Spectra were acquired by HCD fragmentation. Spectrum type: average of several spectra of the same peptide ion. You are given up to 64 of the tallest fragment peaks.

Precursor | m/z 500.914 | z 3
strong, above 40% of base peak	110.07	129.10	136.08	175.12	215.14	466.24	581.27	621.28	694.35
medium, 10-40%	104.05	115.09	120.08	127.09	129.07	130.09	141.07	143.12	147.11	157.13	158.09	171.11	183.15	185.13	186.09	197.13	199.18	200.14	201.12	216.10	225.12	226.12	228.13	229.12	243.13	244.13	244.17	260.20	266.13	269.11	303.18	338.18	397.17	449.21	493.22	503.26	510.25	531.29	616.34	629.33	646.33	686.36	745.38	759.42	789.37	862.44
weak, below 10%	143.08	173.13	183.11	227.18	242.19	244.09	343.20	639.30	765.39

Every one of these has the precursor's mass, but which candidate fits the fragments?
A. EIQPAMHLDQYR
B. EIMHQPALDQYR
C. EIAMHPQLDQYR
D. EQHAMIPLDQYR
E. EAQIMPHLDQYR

Answer: B

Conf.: 99%
Peaks accounted for: 104.05 -> Imm-M | 110.07 -> Imm-H | 136.08 -> Imm-Y | 157.13 -> internal AL-28 | 158.09 -> y1-17 | 175.12 -> y1 | 185.13 -> internal AL | 201.12 -> internal LD-28 | 215.14 -> a2 | 216.10 -> internal DQ-28 | 225.12 -> b2-18 | 226.12 -> internal QP | 229.12 -> internal LD | 243.13 -> b2 | 244.09 -> internal DQ | 266.13 -> internal HQ | 269.11 -> internal MH | 338.18 -> y2 | 397.17 -> internal MHQ | 449.21 -> y3-17 | 466.24 -> y3 | 493.22 -> b4-18 | 510.25 -> internal IMHQ | 581.27 -> y4 | 621.28 -> b5-18 | 639.30 -> b5 | 694.35 -> y5 | 765.39 -> y6 | 789.37 -> b7-18 | 862.44 -> y7